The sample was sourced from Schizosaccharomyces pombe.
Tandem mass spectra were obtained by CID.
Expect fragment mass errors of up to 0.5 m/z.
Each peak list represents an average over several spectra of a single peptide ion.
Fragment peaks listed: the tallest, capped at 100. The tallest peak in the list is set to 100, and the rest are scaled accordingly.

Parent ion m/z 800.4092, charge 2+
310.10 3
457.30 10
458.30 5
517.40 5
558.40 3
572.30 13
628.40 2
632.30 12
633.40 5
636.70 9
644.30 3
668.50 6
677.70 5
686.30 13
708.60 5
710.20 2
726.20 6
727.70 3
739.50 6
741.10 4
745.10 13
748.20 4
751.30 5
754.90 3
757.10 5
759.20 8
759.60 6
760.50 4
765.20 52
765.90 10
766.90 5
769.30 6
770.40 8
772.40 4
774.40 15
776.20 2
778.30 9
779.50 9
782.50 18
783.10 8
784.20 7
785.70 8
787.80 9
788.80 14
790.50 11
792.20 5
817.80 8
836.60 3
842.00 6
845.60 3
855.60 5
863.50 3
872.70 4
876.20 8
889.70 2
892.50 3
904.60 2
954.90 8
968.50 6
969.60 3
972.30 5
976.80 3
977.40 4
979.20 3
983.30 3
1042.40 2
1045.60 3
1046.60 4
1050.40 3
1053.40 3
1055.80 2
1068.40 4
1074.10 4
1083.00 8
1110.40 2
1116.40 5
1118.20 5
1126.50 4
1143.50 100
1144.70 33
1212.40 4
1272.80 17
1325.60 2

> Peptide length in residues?
Residue count: 14.

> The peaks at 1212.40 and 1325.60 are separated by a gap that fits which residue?
gap=113.20; residue=leucine or isoleucine (L/I); residue mass=113.08

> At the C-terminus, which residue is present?
Lysine (K)

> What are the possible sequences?
DIVEPSDVLDELQK
Conf.: 0.99

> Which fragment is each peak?
b3-H2O	310.10
b4	457.30
y4	517.40
y10^2	572.30
y5	632.30
y5 M+1	633.40
y11^2	636.70
y12^2	686.30
y6	745.10
b9	968.50
b9 M+1	969.60
y9	1046.60
y10-NH3	1126.50
y10	1143.50
y10 M+1	1144.70
b11	1212.40
y11	1272.80
b12	1325.60

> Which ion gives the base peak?
m/z 1143.50 is assigned as y10, that is, the last 10 residues (PSDVLDELQK), charge 1+.

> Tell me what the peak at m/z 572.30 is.
m/z 572.30 corresponds to y10^2, i.e. the last 10 residues (PSDVLDELQK), charge 2+.